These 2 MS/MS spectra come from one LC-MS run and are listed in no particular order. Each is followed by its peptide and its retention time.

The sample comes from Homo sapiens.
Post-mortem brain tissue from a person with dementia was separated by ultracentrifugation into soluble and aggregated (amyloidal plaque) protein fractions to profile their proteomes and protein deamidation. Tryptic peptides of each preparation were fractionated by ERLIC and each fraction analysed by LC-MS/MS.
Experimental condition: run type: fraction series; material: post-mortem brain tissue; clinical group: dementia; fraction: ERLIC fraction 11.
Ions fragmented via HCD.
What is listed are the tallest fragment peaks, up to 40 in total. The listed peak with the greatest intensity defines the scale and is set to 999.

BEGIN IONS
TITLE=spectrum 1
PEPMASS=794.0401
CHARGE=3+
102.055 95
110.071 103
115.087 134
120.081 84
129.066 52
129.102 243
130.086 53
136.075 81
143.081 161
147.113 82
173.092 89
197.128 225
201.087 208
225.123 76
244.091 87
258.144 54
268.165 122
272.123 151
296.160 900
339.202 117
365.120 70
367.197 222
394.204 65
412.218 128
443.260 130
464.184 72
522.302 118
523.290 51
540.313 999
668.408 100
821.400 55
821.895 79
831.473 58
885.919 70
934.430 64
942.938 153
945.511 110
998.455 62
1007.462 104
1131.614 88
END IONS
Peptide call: [-17.0265]-QIAAENEEDEHSVNYKPPAQK 0.99
Matched peaks: {"y1": 147.113, "y4": 443.260, "y5": 540.313, "y6": 668.408, "y7": 831.473, "y8": 945.511, "y10": 1131.614, "y14²⁺": 821.400, "y15²⁺": 885.919, "y16²⁺": 942.938, "y17²⁺": 1007.462, "b2": 225.123, "b3": 296.160, "b4": 367.197, "y1-H2O": 129.102, "y1-NH3": 130.086, "y2-NH3": 258.144, "y5-NH3": 523.290, "y16-NH3²⁺": 934.430, "y17-H2O²⁺": 998.455, "a2": 197.128, "a3": 268.165, "a4": 339.202, "int(AA-CO)": 115.087, "int(AA)": 143.081, "int(AE-CO)": 173.092, "int(AE)": 201.087, "int(EN)": 244.091, "int(AAE)": 272.123, "imm(E)": 102.055, "imm(H)": 110.071, "imm(Y)": 136.075, "y14²⁺ iso1": 821.895}
Eluted at 42.2 min

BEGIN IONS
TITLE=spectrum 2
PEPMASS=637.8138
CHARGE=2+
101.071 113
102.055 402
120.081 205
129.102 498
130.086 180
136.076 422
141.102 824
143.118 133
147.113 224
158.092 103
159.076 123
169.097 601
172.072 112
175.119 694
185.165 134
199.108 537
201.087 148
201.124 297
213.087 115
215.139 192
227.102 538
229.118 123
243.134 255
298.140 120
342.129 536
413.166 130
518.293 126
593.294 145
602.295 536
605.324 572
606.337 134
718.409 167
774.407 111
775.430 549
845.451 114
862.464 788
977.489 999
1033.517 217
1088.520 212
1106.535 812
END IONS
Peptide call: APEN[+0.9840]SGISTLER 0.99
Matched peaks: {"y1": 175.119, "y4": 518.293, "y5": 605.324, "y6": 718.409, "y7": 775.430, "y8": 862.464, "y9": 977.489, "y10": 1106.535, "y11²⁺": 602.295, "b2": 169.097, "b3": 298.140, "b4": 413.166, "y1-NH3": 158.092, "y10-H2O": 1088.520, "y11-H2O²⁺": 593.294, "a2": 141.102, "int(PE-CO)": 199.108, "int(IS)": 201.124, "int(TL)": 215.139, "int(PE)": 227.102, "int(LE)": 243.134, "int(PEN[+0.9840])": 342.129, "imm(E)": 102.055}
Eluted at 17.4 min